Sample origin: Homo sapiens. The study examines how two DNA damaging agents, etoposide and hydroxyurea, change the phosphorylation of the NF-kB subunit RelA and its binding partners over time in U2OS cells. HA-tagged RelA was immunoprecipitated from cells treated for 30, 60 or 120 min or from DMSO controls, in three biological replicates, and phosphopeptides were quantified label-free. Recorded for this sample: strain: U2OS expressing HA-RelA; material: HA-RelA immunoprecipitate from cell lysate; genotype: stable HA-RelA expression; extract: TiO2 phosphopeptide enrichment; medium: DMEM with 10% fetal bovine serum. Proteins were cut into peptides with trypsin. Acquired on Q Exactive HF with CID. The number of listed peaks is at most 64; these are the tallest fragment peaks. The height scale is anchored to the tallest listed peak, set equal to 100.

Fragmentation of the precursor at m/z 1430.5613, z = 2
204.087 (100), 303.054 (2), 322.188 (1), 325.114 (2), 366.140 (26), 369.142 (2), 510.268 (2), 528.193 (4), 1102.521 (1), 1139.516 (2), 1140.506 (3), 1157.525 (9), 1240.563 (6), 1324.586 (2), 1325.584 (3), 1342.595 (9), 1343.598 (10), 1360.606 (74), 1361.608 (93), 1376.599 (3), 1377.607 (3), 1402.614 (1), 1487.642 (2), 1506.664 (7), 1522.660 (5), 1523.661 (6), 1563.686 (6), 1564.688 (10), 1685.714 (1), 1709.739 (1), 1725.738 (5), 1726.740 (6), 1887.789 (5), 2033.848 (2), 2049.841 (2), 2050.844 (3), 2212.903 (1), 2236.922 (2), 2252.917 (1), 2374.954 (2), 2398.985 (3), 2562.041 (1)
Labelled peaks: ox HexNAc at 204.09, y2 at 322.19, ox HexHexNAc at 366.14, b3-H2O at 369.14, y4 at 510.27, ox Hex2HexNAc at 528.19, Y1 at 1376.60, Y1 iso1 at 1377.61, Y1+Fuc at 1522.66, Y1+Fuc iso1 at 1523.66, Y2+Fuc at 1725.74, Y2+Fuc iso1 at 1726.74
Proposed peptide: EEQYN[+1686.5864]STFR
Estimated probability: 0.90
Lower-ranked matches: n/a
Modifications: an N-glycan of composition HexNAc2Hex7Fuc1 on N5
Theoretical neutral mass: 2859.0962 Da
Error: +4.1 ppm
Matched intensity: 38%
Cleavages seen: 2 of 8
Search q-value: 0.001
Taxon: Homo sapiens
Neutral mass: 2859.108 Da